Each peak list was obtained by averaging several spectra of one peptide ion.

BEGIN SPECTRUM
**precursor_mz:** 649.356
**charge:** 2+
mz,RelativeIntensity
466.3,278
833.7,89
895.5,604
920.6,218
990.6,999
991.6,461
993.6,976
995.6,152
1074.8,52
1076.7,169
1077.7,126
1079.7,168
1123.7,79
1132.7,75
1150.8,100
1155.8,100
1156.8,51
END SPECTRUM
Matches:
1) [iTRAQ8plex]-VIGEEYQR (90%)
Modifications: an iTRAQ 8-plex tag on the N-terminus; Calculated monoisotopic mass: 1296.6981 Da; Cleavages seen: 3 of 7; Protein: Annexin D1 (ANN1, Q9SYT0); Protein positions: 279-286; Protein's organism: Arabidopsis thaliana; Order taken from the database: V1-E5
Peak assignments:
  466.3 y3
  995.6 b6
  1123.7 b7

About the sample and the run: Sample source (organism): Arabidopsis thaliana. The spectra were recorded with CID fragmentation. Fragment tolerance: 0.5 m/z.